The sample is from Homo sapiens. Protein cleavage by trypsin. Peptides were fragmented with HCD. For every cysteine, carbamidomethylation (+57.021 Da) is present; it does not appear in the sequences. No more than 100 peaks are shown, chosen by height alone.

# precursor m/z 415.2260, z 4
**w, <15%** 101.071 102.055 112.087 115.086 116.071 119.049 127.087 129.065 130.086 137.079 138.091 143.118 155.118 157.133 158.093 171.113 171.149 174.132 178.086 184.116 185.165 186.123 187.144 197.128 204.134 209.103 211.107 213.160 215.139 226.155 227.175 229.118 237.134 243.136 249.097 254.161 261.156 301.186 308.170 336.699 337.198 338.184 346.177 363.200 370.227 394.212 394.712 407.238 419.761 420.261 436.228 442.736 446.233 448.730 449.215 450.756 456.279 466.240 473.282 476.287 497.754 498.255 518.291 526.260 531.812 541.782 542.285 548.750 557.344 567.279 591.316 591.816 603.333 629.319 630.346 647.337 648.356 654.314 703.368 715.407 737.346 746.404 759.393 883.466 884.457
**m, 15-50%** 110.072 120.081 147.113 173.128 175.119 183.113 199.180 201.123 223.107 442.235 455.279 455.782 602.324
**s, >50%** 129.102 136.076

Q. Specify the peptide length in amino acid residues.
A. 15 residues.

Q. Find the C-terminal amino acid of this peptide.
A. Residue: lysine (K).

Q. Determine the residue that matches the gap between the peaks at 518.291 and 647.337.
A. It works out to 129.046, which fits glutamate (E) (residue mass 129.043).

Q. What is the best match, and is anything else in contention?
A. YSLIVAQHVEKEGGK, 90%

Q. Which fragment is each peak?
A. 147.11 -> y1; 204.13 -> y2; 261.16 -> y3; 518.29 -> y5; 647.34 -> y6; 746.40 -> y7; 883.47 -> y8; 442.24 -> y8++; 541.78 -> y10++; 591.32 -> y11++; 129.10 -> y1-H2O; 130.09 -> y1-NH3; 186.12 -> y2-H2O; 629.32 -> y6-H2O; 497.75 -> y9-NH3++; 346.18 -> b3-H2O; 223.11 -> a2; 436.23 -> internal-VAQH; 101.07 -> imm Q; 102.06 -> imm E; 110.07 -> imm H; 136.08 -> imm Y; 137.08 -> imm Y isotope; 442.74 -> y8++ isotope; 498.26 -> y9-NH3++ isotope; 542.29 -> y10++ isotope; 591.82 -> y11++ isotope